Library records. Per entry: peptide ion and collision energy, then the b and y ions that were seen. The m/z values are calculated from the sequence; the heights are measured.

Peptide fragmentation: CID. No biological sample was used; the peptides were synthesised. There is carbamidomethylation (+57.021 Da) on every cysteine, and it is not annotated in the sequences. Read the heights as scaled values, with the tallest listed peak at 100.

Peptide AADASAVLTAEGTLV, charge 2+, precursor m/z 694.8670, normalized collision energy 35
```text
m/z 231.170 (I=3) [y2]
m/z 258.108 (I=2) [b3]
m/z 329.146 (I=3) [b4]
m/z 332.218 (I=2) [y3]
m/z 389.239 (I=5) [y4]
m/z 416.178 (I=4) [b5]
m/z 487.215 (I=13) [b6]
m/z 518.282 (I=18) [y5]
m/z 586.283 (I=93) [b7]
m/z 589.319 (I=26) [y6]
m/z 699.367 (I=5) [b8]
m/z 800.415 (I=27) [b9]
m/z 803.451 (I=100) [y8]
m/z 871.452 (I=10) [b10]
m/z 902.519 (I=20) [y9]
m/z 973.556 (I=8) [y10]
m/z 1000.495 (I=11) [b11]
m/z 1057.516 (I=5) [b12]
m/z 1060.589 (I=6) [y11]
m/z 1131.626 (I=3) [y12]
m/z 1158.564 (I=12) [b13]
m/z 1271.648 (I=3) [b14]
```

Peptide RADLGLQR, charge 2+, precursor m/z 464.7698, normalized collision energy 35
```text
m/z 175.119 (I=18) [y1]
m/z 228.146 (I=6) [b2]
m/z 303.178 (I=2) [y2]
m/z 313.685 (I=2) [b6++]
m/z 343.172 (I=67) [b3]
m/z 386.719 (I=1) [y7++]
m/z 416.262 (I=2) [y3]
m/z 456.257 (I=100) [b4]
m/z 473.283 (I=6) [y4]
m/z 513.278 (I=12) [b5]
m/z 586.367 (I=84) [y5]
m/z 626.362 (I=21) [b6]
m/z 701.394 (I=8) [y6]
m/z 754.421 (I=24) [b7]
m/z 772.431 (I=13) [y7]
```

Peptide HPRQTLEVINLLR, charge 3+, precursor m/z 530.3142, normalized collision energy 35
```text
m/z 175.119 (I=1) [y1]
m/z 235.119 (I=2) [b2]
m/z 288.203 (I=3) [y2]
m/z 310.667 (I=3) [b5++]
m/z 314.711 (I=2) [y5++]
m/z 367.209 (I=8) [b6++]
m/z 401.287 (I=4) [y3]
m/z 431.730 (I=27) [b7++]
m/z 481.264 (I=34) [b8++]
m/z 485.308 (I=2) [y8++]
m/z 515.330 (I=23) [y4]
m/z 519.279 (I=6) [b4]
m/z 537.806 (I=6) [b9++]
m/z 594.828 (I=4) [b10++]
m/z 599.861 (I=2) [y10++]
m/z 628.414 (I=19) [y5]
m/z 651.370 (I=6) [b11++]
m/z 677.912 (I=5) [y11++]
m/z 707.912 (I=4) [b12++]
m/z 726.438 (I=100) [y12++]
m/z 727.482 (I=26) [y6]
m/z 733.410 (I=3) [b6]
m/z 856.525 (I=9) [y7]
m/z 862.453 (I=4) [b7]
m/z 961.521 (I=3) [b8]
```

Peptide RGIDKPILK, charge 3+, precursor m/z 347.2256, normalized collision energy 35
```text
m/z 130.602 (I=17) [y2++]
m/z 147.113 (I=19) [y1]
m/z 214.130 (I=5) [b2]
m/z 235.670 (I=100) [y4++]
m/z 260.197 (I=16) [y2]
m/z 285.672 (I=2) [b5++]
m/z 299.718 (I=33) [y5++]
m/z 327.214 (I=39) [b3]
m/z 334.198 (I=9) [b6++]
m/z 357.231 (I=3) [y6++]
m/z 373.281 (I=14) [y3]
m/z 390.740 (I=20) [b7++]
m/z 442.241 (I=88) [b4]
m/z 447.282 (I=46) [b8++]
m/z 470.334 (I=100) [y4]
m/z 570.336 (I=34) [b5]
m/z 598.429 (I=2) [y5]
```

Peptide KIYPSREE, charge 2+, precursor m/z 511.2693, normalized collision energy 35
```text
m/z 242.186 (I=8) [b2]
m/z 277.103 (I=1) [y2]
m/z 309.148 (I=3) [y5++]
m/z 373.221 (I=1) [b6++]
m/z 390.680 (I=7) [y6++]
m/z 405.250 (I=13) [b3]
m/z 437.743 (I=4) [b7++]
m/z 447.222 (I=4) [y7++]
m/z 502.302 (I=49) [b4]
m/z 520.236 (I=3) [y4]
m/z 617.289 (I=76) [y5]
m/z 780.352 (I=100) [y6]
m/z 893.436 (I=42) [y7]
```

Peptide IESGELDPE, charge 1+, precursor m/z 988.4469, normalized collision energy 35
```text
m/z 387.187 (I=3) [b4]
m/z 516.230 (I=4) [b5]
m/z 629.314 (I=9) [b6]
m/z 744.341 (I=100) [b7]
m/z 746.320 (I=7) [y7]
m/z 841.394 (I=2) [b8]
```

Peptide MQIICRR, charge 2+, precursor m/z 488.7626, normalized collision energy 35
```text
m/z 175.119 (I=35) [y1]
m/z 260.106 (I=100) [b2]
m/z 302.671 (I=8) [y4++]
m/z 331.220 (I=8) [y2]
m/z 359.213 (I=25) [y5++]
m/z 373.190 (I=49) [b3]
m/z 423.242 (I=19) [y6++]
m/z 604.335 (I=15) [y4]
m/z 646.305 (I=2) [b5]
m/z 717.419 (I=20) [y5]
m/z 802.406 (I=39) [b6]
```

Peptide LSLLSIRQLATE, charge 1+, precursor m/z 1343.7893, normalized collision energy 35
```text
m/z 433.229 (I=3) [y4]
m/z 514.324 (I=2) [b5]
m/z 627.408 (I=7) [b6]
m/z 717.389 (I=11) [y6]
m/z 783.509 (I=77) [b7]
m/z 830.473 (I=23) [y7]
m/z 911.567 (I=31) [b8]
m/z 917.505 (I=12) [y8]
m/z 1024.651 (I=25) [b9]
m/z 1030.589 (I=17) [y9]
m/z 1095.688 (I=25) [b10]
m/z 1143.673 (I=23) [y10]
m/z 1196.736 (I=100) [b11]
m/z 1230.705 (I=8) [y11]
```

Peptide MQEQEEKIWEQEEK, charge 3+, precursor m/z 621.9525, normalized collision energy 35
```text
m/z 260.106 (I=14) [b2]
m/z 276.155 (I=5) [y2]
m/z 389.149 (I=5) [b3]
m/z 424.693 (I=5) [y6++]
m/z 452.197 (I=2) [b7++]
m/z 481.235 (I=4) [y7++]
m/z 508.740 (I=4) [b8++]
m/z 517.208 (I=2) [b4]
m/z 533.257 (I=8) [y4]
m/z 545.282 (I=5) [y8++]
m/z 601.779 (I=8) [b9++]
m/z 609.804 (I=8) [y9++]
m/z 646.250 (I=4) [b5]
m/z 662.299 (I=15) [y5]
m/z 666.300 (I=4) [b10++]
m/z 674.325 (I=5) [y10++]
m/z 730.330 (I=5) [b11++]
m/z 738.354 (I=14) [y11++]
m/z 775.293 (I=5) [b6]
m/z 794.851 (I=11) [b12++]
m/z 802.876 (I=100) [y12++]
m/z 848.378 (I=26) [y6]
m/z 859.372 (I=19) [b13++]
m/z 866.905 (I=56) [y13++]
m/z 903.388 (I=6) [b7]
m/z 961.463 (I=6) [y7]
m/z 1016.472 (I=6) [b8]
m/z 1089.557 (I=1) [y8]
m/z 1202.551 (I=1) [b9]
```